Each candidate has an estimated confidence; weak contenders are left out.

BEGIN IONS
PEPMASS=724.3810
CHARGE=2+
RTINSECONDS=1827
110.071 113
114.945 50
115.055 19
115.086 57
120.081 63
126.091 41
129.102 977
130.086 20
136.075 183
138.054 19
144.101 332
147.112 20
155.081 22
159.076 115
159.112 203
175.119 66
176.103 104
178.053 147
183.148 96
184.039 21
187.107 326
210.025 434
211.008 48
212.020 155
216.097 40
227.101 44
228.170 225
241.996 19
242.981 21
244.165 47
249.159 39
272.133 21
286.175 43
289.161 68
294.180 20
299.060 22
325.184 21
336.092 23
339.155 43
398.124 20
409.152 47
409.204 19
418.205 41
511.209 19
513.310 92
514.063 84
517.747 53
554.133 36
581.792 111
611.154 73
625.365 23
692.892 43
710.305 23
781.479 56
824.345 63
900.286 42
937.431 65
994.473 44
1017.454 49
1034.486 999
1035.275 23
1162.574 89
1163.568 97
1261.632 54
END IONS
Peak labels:
mz,ion
136.075,immonium Y
159.112,a2
175.119,y1
187.107,b2
272.133,y2-NH3
286.175,b3
289.161,y2
325.184,internal-PLN
418.205,y3
517.747,y8++
581.792,y9++
710.305,y5
824.345,y6
937.431,y7
1017.454,y8-NH3
1034.486,y8
1162.574,y9
1163.568,y9 isotope
1261.632,y10
ID: SVVKPLNYEENR 0.99
Modified residues: none; Formula: C63H102N18O21; Monoisotopic mass: 1446.7467 Da; Explained intensity: 39%; Backbone bonds with an ion: 9 of 11; Protein's organism: Homo sapiens; Specificity: one end was not made by the enzyme; Order not shown by the fragments: S1-V2, Y8-E9

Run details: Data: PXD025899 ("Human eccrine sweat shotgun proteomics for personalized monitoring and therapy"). The material is from Homo sapiens. Sample details: run type: pooled QC. Digested with trypsin. Data were collected with HCD fragmentation on Q Exactive Plus.